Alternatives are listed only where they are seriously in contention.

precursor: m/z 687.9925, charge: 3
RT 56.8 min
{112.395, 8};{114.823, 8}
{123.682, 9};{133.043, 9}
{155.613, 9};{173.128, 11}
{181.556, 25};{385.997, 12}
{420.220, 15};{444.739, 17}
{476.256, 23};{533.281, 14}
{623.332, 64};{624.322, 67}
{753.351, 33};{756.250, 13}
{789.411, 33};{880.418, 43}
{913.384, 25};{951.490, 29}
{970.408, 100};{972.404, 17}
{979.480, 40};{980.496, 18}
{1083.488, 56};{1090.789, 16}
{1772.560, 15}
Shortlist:
* RFTAFPC[Carbamidomethyl]VLGC[Carbamidomethyl]EGFTSGR (prob. 99%)
Calculated monoisotopic mass: 2060.9561 Da | Precursor error: -0.2 ppm | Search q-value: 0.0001 | Source protein: E3 ubiquitin-protein ligase TRIM38 (TRIM38, O00635) | Organism: Homo sapiens | Measured neutral mass: 2060.956 Da | Stretches of unproven order: R1-A4, P6-C7, E12-F14, T15-R18
Peak assignments:
y9	970.408
b5	623.332
y10	1083.488
b7	880.418
b8	979.480
y7	753.351
a8	951.490
y8	913.384
b4	476.256
y4	420.220
imm. C(cam)	133.043

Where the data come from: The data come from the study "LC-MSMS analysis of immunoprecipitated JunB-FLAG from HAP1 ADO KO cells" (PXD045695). Organism: Homo sapiens. Recorded for this sample: strain: HAP1; material: cells; genotype: ADO knockout, transfected with JUNB-FLAG plasmid; health: chronic myelogenous leukemia derived cell line; treatment: non-targeting control siRNA; dose: 25 nM siRNA; medium: IMDM; extract: JUNB-FLAG immunoprecipitation (Flag-Trap), Arg-C digest. Note that the data were acquired on Orbitrap Eclipse with HCD fragmentation.